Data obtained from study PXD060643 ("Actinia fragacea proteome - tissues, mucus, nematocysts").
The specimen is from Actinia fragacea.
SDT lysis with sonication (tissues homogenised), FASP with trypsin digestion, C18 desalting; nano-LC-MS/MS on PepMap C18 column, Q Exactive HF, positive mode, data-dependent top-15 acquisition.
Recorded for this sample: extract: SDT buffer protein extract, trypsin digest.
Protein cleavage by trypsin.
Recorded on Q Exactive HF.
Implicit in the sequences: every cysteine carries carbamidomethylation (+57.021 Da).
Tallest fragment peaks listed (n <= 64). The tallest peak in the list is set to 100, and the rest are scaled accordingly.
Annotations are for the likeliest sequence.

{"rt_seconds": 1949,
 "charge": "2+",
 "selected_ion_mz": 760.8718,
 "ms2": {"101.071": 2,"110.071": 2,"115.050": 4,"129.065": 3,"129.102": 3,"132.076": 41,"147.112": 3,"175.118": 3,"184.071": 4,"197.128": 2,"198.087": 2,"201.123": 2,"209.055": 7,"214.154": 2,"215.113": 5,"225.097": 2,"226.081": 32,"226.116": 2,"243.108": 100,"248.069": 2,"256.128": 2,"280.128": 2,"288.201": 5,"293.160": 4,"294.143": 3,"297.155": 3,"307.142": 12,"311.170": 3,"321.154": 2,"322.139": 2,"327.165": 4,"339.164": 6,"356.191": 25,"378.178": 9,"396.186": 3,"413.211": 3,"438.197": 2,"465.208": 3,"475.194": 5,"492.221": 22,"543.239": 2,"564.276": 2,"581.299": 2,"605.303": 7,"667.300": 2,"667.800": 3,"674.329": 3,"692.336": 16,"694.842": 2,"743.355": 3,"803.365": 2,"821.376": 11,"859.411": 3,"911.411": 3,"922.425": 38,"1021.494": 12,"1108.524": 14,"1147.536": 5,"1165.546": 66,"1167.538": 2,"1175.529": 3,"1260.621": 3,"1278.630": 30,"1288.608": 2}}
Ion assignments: 147.11 = y1; 307.14 = y2; 378.18 = y3; 492.22 = y4; 605.30 = y5; 692.34 = y6; 821.38 = y7; 922.43 = y8; 1021.49 = y9; 1108.52 = y10; 1165.55 = y11; 1278.63 = y12; 243.11 = b2; 356.19 = b3; 413.21 = b4; 129.10 = y1-H2O; 475.19 = y4-NH3; 674.33 = y6-H2O; 803.37 = y7-H2O; 1147.54 = y11-H2O; 1260.62 = y12-H2O; 694.84 = y13-H2O²⁺; 225.10 = b2-H2O; 226.08 = b2-NH3; 339.16 = b3-NH3; 396.19 = b4-NH3; 581.30 = b6-H2O; 215.11 = a2; 201.12 = internal-VT; 101.07 = immonium Q
Candidate: NQIGSVTESINACK
Confidence: firm
Modifications: only the fixed ones | Chemical formula: C61H105N19O24S | Bond coverage: 12 of 13